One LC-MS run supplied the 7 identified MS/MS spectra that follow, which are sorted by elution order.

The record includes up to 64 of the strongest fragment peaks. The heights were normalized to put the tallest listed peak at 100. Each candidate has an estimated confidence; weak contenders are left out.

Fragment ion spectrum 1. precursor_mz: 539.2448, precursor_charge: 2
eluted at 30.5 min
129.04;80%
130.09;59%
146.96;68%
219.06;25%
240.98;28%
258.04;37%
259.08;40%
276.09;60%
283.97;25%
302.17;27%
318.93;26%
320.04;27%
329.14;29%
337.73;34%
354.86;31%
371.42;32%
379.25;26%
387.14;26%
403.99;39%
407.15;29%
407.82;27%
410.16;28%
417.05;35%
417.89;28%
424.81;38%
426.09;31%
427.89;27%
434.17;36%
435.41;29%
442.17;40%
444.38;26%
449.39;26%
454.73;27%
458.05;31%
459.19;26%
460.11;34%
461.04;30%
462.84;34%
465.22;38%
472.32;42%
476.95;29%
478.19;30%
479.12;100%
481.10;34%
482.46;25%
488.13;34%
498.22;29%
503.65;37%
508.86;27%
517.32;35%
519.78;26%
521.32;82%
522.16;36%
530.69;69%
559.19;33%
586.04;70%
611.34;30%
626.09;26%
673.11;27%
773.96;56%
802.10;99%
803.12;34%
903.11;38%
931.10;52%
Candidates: {"AGEEDGKDTR": "confident"}
Modifications: none | Monoisotopic mass: 1076.4734 Da | Precursor mass error: +1.5 ppm | Share of listed intensity explained: 12% | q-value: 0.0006 | Source protein: Glutamate-rich protein 1 (ERICH1, Q86X53) | Residues: 285-294 | Organism: Homo sapiens
Fragment matches:
129.04;80% b2
130.09;59% unassigned
146.96;68% unassigned
219.06;25% unassigned
240.98;28% b3-NH3
258.04;37% b3
259.08;40% unassigned
276.09;60% y2
283.97;25% unassigned
302.17;27% unassigned
318.93;26% unassigned
320.04;27% unassigned
329.14;29% unassigned
337.73;34% unassigned
354.86;31% unassigned
371.42;32% unassigned
379.25;26% unassigned
387.14;26% b4
403.99;39% unassigned
407.15;29% unassigned
407.82;27% unassigned
410.16;28% unassigned
417.05;35% unassigned
417.89;28% unassigned
424.81;38% unassigned
426.09;31% unassigned
427.89;27% unassigned
434.17;36% unassigned
435.41;29% unassigned
442.17;40% unassigned
444.38;26% unassigned
449.39;26% unassigned
454.73;27% unassigned
458.05;31% unassigned
459.19;26% unassigned
460.11;34% unassigned
461.04;30% unassigned
462.84;34% unassigned
465.22;38% unassigned
472.32;42% unassigned
476.95;29% unassigned
478.19;30% unassigned
479.12;100% unassigned
481.10;34% unassigned
482.46;25% unassigned
488.13;34% unassigned
498.22;29% unassigned
503.65;37% y9^2
508.86;27% unassigned
517.32;35% unassigned
519.78;26% unassigned
521.32;82% unassigned
522.16;36% unassigned
530.69;69% unassigned
559.19;33% b6
586.04;70% unassigned
611.34;30% unassigned
626.09;26% unassigned
673.11;27% unassigned
773.96;56% unassigned
802.10;99% unassigned
803.12;34% unassigned
903.11;38% unassigned
931.10;52% unassigned

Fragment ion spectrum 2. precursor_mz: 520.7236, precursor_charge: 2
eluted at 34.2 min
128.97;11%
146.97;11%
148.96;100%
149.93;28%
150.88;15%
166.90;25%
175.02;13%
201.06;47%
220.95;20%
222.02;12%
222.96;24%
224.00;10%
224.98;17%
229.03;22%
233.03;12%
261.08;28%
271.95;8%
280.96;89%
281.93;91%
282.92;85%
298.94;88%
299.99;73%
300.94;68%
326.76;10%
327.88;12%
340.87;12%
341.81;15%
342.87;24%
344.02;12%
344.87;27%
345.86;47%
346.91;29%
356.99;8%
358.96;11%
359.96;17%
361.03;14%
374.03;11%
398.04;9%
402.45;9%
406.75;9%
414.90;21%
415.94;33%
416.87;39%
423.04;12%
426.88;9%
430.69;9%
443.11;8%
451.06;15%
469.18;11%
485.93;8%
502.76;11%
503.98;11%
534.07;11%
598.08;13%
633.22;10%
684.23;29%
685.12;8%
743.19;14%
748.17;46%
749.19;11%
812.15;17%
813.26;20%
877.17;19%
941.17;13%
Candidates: {"VEDVM[Oxidation]M[Oxidation]ER": "probable"}
Modifications: oxidation on M5 and oxidation on M6 | Monoisotopic mass: 1039.4314 Da | Precursor mass error: +1.2 ppm | Share of listed intensity explained: 9% | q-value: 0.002 | Source protein: Laminin subunit beta-1 (LAMB1, P07942) | Residues: 1356-1363 | Organism: Homo sapiens
Fragment matches:
128.97;11% unassigned
146.97;11% unassigned
148.96;100% unassigned
149.93;28% unassigned
150.88;15% unassigned
166.90;25% unassigned
175.02;13% y1
201.06;47% a2
220.95;20% unassigned
222.02;12% unassigned
222.96;24% unassigned
224.00;10% unassigned
224.98;17% unassigned
229.03;22% b2
233.03;12% unassigned
261.08;28% unassigned
271.95;8% unassigned
280.96;89% unassigned
281.93;91% unassigned
282.92;85% unassigned
298.94;88% unassigned
299.99;73% unassigned
300.94;68% unassigned
326.76;10% unassigned
327.88;12% unassigned
340.87;12% unassigned
341.81;15% unassigned
342.87;24% unassigned
344.02;12% unassigned
344.87;27% unassigned
345.86;47% unassigned
346.91;29% unassigned
356.99;8% unassigned
358.96;11% unassigned
359.96;17% unassigned
361.03;14% unassigned
374.03;11% unassigned
398.04;9% unassigned
402.45;9% unassigned
406.75;9% y6^2
414.90;21% unassigned
415.94;33% unassigned
416.87;39% unassigned
423.04;12% unassigned
426.88;9% unassigned
430.69;9% unassigned
443.11;8% b4
451.06;15% y3
469.18;11% unassigned
485.93;8% unassigned
502.76;11% unassigned
503.98;11% unassigned
534.07;11% unassigned
598.08;13% y4
633.22;10% unassigned
684.23;29% unassigned
685.12;8% unassigned
743.19;14% unassigned
748.17;46% unassigned
749.19;11% unassigned
812.15;17% y6
813.26;20% unassigned
877.17;19% unassigned
941.17;13% unassigned

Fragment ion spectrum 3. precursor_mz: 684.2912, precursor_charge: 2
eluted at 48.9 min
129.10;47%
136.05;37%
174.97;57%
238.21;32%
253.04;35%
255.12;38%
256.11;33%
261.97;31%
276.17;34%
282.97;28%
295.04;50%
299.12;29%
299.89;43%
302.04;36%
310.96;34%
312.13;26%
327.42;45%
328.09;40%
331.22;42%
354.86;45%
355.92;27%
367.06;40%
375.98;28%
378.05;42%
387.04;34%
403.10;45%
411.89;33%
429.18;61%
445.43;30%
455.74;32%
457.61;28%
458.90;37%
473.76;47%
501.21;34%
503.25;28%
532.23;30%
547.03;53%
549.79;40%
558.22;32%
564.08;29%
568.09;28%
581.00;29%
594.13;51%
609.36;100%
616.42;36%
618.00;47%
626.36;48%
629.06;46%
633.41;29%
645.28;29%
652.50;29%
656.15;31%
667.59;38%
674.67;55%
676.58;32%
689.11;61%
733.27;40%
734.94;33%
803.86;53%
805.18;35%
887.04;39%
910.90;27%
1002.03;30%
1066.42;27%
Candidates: {"SDVDM[Oxidation]DAAAEATR": "probable"}
Modifications: oxidation on M5 | Monoisotopic mass: 1366.5671 Da | Precursor mass error: +0.6 ppm | Share of listed intensity explained: 14% | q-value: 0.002 | Source protein: Rho guanine nucleotide exchange factor 11 (ARHGEF11, O15085) | Residues: 635-647 | Organism: Homo sapiens
Fragment matches:
129.10;47% unassigned
136.05;37% unassigned
174.97;57% y1 or a2
238.21;32% unassigned
253.04;35% unassigned
255.12;38% unassigned
256.11;33% unassigned
261.97;31% unassigned
276.17;34% y2
282.97;28% unassigned
295.04;50% unassigned
299.12;29% unassigned
299.89;43% unassigned
302.04;36% b3
310.96;34% unassigned
312.13;26% unassigned
327.42;45% unassigned
328.09;40% unassigned
331.22;42% unassigned
354.86;45% unassigned
355.92;27% unassigned
367.06;40% unassigned
375.98;28% unassigned
378.05;42% unassigned
387.04;34% unassigned
403.10;45% unassigned
411.89;33% unassigned
429.18;61% unassigned
445.43;30% unassigned
455.74;32% unassigned
457.61;28% unassigned
458.90;37% unassigned
473.76;47% unassigned
501.21;34% unassigned
503.25;28% unassigned
532.23;30% unassigned
547.03;53% y5
549.79;40% unassigned
558.22;32% unassigned
564.08;29% b5
568.09;28% unassigned
581.00;29% unassigned
594.13;51% unassigned
609.36;100% unassigned
616.42;36% unassigned
618.00;47% y6
626.36;48% unassigned
629.06;46% unassigned
633.41;29% unassigned
645.28;29% unassigned
652.50;29% unassigned
656.15;31% unassigned
667.59;38% unassigned
674.67;55% unassigned
676.58;32% unassigned
689.11;61% y7
733.27;40% unassigned
734.94;33% unassigned
803.86;53% unassigned
805.18;35% unassigned
887.04;39% unassigned
910.90;27% unassigned
1002.03;30% unassigned
1066.42;27% y10

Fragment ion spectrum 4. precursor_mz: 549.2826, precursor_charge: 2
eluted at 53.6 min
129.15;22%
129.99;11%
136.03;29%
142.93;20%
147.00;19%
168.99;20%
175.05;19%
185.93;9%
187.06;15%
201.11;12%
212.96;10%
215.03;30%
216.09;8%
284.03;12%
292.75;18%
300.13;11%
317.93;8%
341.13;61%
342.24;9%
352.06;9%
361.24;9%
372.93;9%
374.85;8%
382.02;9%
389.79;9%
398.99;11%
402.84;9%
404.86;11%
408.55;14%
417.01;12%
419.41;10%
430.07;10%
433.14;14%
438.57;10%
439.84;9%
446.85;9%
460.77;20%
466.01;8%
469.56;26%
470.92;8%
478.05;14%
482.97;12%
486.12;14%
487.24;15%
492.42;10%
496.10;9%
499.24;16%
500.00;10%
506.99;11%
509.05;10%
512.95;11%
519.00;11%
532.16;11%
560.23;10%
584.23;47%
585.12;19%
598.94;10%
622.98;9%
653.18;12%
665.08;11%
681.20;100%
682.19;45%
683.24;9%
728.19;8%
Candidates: {"VDSDPPAQLR": "confident"}
Modifications: none | Monoisotopic mass: 1096.5513 Da | Precursor mass error: -0.6 ppm | Share of listed intensity explained: 35% | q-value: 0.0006 | Source protein: Sialoadhesin (SIGLEC1, Q9BZZ2) | Residues: 1007-1016 | Organism: Homo sapiens
Fragment matches:
129.15;22% unassigned
129.99;11% unassigned
136.03;29% unassigned
142.93;20% unassigned
147.00;19% unassigned
168.99;20% unassigned
175.05;19% y1
185.93;9% unassigned
187.06;15% a2
201.11;12% unassigned
212.96;10% unassigned
215.03;30% b2
216.09;8% unassigned
284.03;12% b3-H2O
292.75;18% y5^2
300.13;11% unassigned
317.93;8% unassigned
341.13;61% y6^2
342.24;9% unassigned
352.06;9% unassigned
361.24;9% unassigned
372.93;9% unassigned
374.85;8% unassigned
382.02;9% unassigned
389.79;9% unassigned
398.99;11% unassigned
402.84;9% unassigned
404.86;11% unassigned
408.55;14% unassigned
417.01;12% b4
419.41;10% unassigned
430.07;10% unassigned
433.14;14% unassigned
438.57;10% unassigned
439.84;9% unassigned
446.85;9% unassigned
460.77;20% unassigned
466.01;8% unassigned
469.56;26% unassigned
470.92;8% unassigned
478.05;14% unassigned
482.97;12% unassigned
486.12;14% unassigned
487.24;15% y4
492.42;10% unassigned
496.10;9% b5-H2O
499.24;16% unassigned
500.00;10% unassigned
506.99;11% unassigned
509.05;10% unassigned
512.95;11% unassigned
519.00;11% unassigned
532.16;11% unassigned
560.23;10% unassigned
584.23;47% y5
585.12;19% y5 13C
598.94;10% unassigned
622.98;9% unassigned
653.18;12% unassigned
665.08;11% unassigned
681.20;100% y6
682.19;45% unassigned
683.24;9% unassigned
728.19;8% unassigned

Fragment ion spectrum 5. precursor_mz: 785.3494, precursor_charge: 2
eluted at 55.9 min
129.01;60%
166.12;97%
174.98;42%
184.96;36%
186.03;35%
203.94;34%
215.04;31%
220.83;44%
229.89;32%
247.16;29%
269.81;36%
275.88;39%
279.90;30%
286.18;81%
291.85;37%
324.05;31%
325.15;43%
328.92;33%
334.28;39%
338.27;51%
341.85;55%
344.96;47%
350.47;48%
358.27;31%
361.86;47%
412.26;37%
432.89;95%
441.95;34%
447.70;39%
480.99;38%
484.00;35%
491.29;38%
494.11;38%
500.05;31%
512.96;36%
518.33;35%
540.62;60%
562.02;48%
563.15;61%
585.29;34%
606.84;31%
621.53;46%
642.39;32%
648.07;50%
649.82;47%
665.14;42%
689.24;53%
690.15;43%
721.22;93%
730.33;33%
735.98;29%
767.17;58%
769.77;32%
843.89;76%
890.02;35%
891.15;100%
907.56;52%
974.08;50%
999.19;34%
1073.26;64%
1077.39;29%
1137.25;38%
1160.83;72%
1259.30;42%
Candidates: {"VM[Oxidation]DAVM[Oxidation]SDGNLETR": "probable"}
Modifications: oxidation on M2 and oxidation on M6 | Monoisotopic mass: 1568.6811 Da | Precursor mass error: +2.0 ppm | Share of listed intensity explained: 16% | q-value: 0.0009 | Source protein: HEAT repeat-containing protein 5A (HEATR5A, Q86XA9) | Residues: 389-402 | Organism: Homo sapiens
Fragment matches:
129.01;60% unassigned
166.12;97% unassigned
174.98;42% y1
184.96;36% unassigned
186.03;35% unassigned
203.94;34% unassigned
215.04;31% unassigned
220.83;44% unassigned
229.89;32% unassigned
247.16;29% b2
269.81;36% unassigned
275.88;39% y2
279.90;30% unassigned
286.18;81% unassigned
291.85;37% unassigned
324.05;31% unassigned
325.15;43% unassigned
328.92;33% unassigned
334.28;39% unassigned
338.27;51% unassigned
341.85;55% unassigned
344.96;47% unassigned
350.47;48% unassigned
358.27;31% unassigned
361.86;47% b3
412.26;37% unassigned
432.89;95% b4
441.95;34% unassigned
447.70;39% unassigned
480.99;38% unassigned
484.00;35% unassigned
491.29;38% unassigned
494.11;38% unassigned
500.05;31% unassigned
512.96;36% unassigned
518.33;35% unassigned
540.62;60% unassigned
562.02;48% unassigned
563.15;61% unassigned
585.29;34% unassigned
606.84;31% unassigned
621.53;46% unassigned
642.39;32% unassigned
648.07;50% unassigned
649.82;47% unassigned
665.14;42% unassigned
689.24;53% y6
690.15;43% unassigned
721.22;93% unassigned
730.33;33% unassigned
735.98;29% y13^2
767.17;58% unassigned
769.77;32% unassigned
843.89;76% unassigned
890.02;35% unassigned
891.15;100% y8
907.56;52% unassigned
974.08;50% unassigned
999.19;34% unassigned
1073.26;64% unassigned
1077.39;29% unassigned
1137.25;38% y10
1160.83;72% unassigned
1259.30;42% unassigned

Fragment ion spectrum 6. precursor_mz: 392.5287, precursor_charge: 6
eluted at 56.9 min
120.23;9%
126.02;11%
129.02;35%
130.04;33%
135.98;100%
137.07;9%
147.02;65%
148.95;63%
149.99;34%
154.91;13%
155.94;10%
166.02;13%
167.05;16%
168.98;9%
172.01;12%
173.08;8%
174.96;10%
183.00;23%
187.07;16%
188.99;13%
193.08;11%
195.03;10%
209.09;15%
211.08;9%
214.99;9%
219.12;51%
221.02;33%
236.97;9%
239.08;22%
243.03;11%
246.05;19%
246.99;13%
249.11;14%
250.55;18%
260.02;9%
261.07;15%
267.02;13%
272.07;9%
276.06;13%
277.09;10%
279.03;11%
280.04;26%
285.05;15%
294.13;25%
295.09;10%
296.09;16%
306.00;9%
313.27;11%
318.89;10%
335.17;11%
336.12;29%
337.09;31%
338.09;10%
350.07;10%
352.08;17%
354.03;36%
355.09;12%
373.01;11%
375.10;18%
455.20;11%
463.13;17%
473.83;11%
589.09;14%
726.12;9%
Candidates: {"YGNQVSEHTLGTVHTHSAHFK": "probable"}
Modifications: none | Monoisotopic mass: 2349.1250 Da | Precursor mass error: +1.5 ppm | Share of listed intensity explained: 27% | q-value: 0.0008 | Source protein: Amine oxidase [copper-containing] 3 (AOC3, Q16853) | Residues: 507-527 | Organism: Homo sapiens
Fragment matches:
120.23;9% imm(F)
126.02;11% unassigned
129.02;35% y1-H2O
130.04;33% unassigned
135.98;100% imm(Y)
137.07;9% unassigned
147.02;65% y1
148.95;63% unassigned
149.99;34% unassigned
154.91;13% unassigned
155.94;10% unassigned
166.02;13% unassigned
167.05;16% unassigned
168.98;9% unassigned
172.01;12% unassigned
173.08;8% unassigned
174.96;10% unassigned
183.00;23% unassigned
187.07;16% unassigned
188.99;13% unassigned
193.08;11% a2
195.03;10% unassigned
209.09;15% unassigned
211.08;9% unassigned
214.99;9% unassigned
219.12;51% unassigned
221.02;33% b2
236.97;9% unassigned
239.08;22% unassigned
243.03;11% unassigned
246.05;19% unassigned
246.99;13% unassigned
249.11;14% unassigned
250.55;18% unassigned
260.02;9% unassigned
261.07;15% unassigned
267.02;13% unassigned
272.07;9% unassigned
276.06;13% unassigned
277.09;10% unassigned
279.03;11% unassigned
280.04;26% unassigned
285.05;15% unassigned
294.13;25% y2
295.09;10% unassigned
296.09;16% unassigned
306.00;9% unassigned
313.27;11% unassigned
318.89;10% unassigned
335.17;11% b3
336.12;29% unassigned
337.09;31% unassigned
338.09;10% unassigned
350.07;10% unassigned
352.08;17% unassigned
354.03;36% unassigned
355.09;12% unassigned
373.01;11% unassigned
375.10;18% unassigned
455.20;11% unassigned
463.13;17% b4
473.83;11% unassigned
589.09;14% y5
726.12;9% y6

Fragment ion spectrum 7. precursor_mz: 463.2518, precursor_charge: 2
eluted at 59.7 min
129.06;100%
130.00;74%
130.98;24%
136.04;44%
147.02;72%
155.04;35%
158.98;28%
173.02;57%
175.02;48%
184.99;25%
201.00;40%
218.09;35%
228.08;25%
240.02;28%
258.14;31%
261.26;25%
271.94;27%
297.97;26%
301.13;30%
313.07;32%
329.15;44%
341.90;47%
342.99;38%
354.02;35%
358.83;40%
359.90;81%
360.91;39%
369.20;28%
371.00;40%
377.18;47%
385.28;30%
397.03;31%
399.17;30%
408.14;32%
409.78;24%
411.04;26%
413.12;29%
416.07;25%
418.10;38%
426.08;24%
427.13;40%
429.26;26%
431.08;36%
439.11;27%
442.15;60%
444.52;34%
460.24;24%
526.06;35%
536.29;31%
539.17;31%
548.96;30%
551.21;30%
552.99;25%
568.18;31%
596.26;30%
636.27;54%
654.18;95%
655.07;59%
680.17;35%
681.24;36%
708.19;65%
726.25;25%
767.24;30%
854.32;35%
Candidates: {"ASGPRGGAPR": "probable"}
Modifications: none | Monoisotopic mass: 924.4890 Da | Precursor mass error: +0.1 ppm | Share of listed intensity explained: 13% | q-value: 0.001 | Source protein: Cancer/testis antigen 2 (CTAG2, O75638) | Residues: 53-62 | Organism: Homo sapiens
Fragment matches:
129.06;100% unassigned
130.00;74% unassigned
130.98;24% unassigned
136.04;44% unassigned
147.02;72% unassigned
155.04;35% unassigned
158.98;28% b2
173.02;57% unassigned
175.02;48% y1
184.99;25% unassigned
201.00;40% unassigned
218.09;35% unassigned
228.08;25% unassigned
240.02;28% unassigned
258.14;31% unassigned
261.26;25% unassigned
271.94;27% y2
297.97;26% unassigned
301.13;30% unassigned
313.07;32% b4
329.15;44% unassigned
341.90;47% unassigned
342.99;38% unassigned
354.02;35% unassigned
358.83;40% unassigned
359.90;81% unassigned
360.91;39% unassigned
369.20;28% unassigned
371.00;40% unassigned
377.18;47% unassigned
385.28;30% unassigned
397.03;31% unassigned
399.17;30% unassigned
408.14;32% unassigned
409.78;24% unassigned
411.04;26% unassigned
413.12;29% unassigned
416.07;25% unassigned
418.10;38% unassigned
426.08;24% unassigned
427.13;40% unassigned
429.26;26% unassigned
431.08;36% unassigned
439.11;27% unassigned
442.15;60% unassigned
444.52;34% unassigned
460.24;24% unassigned
526.06;35% b6
536.29;31% unassigned
539.17;31% unassigned
548.96;30% unassigned
551.21;30% unassigned
552.99;25% unassigned
568.18;31% unassigned
596.26;30% unassigned
636.27;54% unassigned
654.18;95% b8
655.07;59% unassigned
680.17;35% unassigned
681.24;36% unassigned
708.19;65% unassigned
726.25;25% unassigned
767.24;30% y8
854.32;35% y9

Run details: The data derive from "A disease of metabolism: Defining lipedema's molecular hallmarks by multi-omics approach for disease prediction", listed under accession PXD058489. The analysed material came from Homo sapiens. Conditions of this sample: run type: fraction series; material: subcutaneous adipose tissue; fraction: gel slice 1. The proteins underwent trypsin digestion. The peptides were measured on Orbitrap Fusion Lumos. Fragment m/z values are accurate only to about 0.5.